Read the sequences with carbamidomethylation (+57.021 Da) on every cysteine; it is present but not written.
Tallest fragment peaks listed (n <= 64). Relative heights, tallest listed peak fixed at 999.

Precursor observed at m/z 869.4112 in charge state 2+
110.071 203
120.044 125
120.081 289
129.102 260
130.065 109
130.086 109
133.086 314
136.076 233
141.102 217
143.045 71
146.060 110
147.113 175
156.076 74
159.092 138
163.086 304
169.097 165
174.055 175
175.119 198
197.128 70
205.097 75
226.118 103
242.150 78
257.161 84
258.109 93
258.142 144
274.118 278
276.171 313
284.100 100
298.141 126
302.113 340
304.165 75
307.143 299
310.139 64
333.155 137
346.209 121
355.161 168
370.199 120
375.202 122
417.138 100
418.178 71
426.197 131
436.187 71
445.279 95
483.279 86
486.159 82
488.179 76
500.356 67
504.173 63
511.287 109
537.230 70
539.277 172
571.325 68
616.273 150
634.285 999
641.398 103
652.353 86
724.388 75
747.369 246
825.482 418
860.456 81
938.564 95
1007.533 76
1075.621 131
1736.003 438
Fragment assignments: y1 = 147.113, y2 = 307.143, y3 = 436.187, y4 = 537.230, y5 = 634.285, y6 = 747.369, y7 = 860.456, y8 = 1007.533, b2 = 302.113, b3 = 417.138, b4 = 504.173, y1-H2O = 129.102, y1-NH3 = 130.086, y3-H2O = 418.178, y5-H2O = 616.273, b2-H2O = 284.100, b4-H2O = 486.159, a2 = 274.118, int LNF = 375.202, int PTEC = 488.179, imm(F) = 120.081, imm(W) = 159.092
First choice: DWDSLNFLLPTECK (confident)
Mods: only the fixed ones | Elemental formula: C78H116N18O25S | Error: -0.1 ppm | Matched intensity: 41% | Cleavages seen: 11 of 13 | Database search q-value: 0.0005 | Observed mass: 1736.808 Da | Order taken from the database: D1-W2, L5-N6

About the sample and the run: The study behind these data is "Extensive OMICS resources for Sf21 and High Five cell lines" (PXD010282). The study's record names Spodoptera frugiperda and Trichoplusia ni. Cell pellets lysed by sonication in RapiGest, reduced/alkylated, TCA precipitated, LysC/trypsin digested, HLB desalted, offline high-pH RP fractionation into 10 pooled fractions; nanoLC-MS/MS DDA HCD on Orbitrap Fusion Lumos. The sample: strain: Sf21; material: cells; extract: tryptic peptides, high pH reversed-phase prefractionated; method: MaxQuant Andromeda peak list, HCD FTMS. The digest was prepared with trypsin. The software merged each recognised isotope cluster into one peak at charge 1.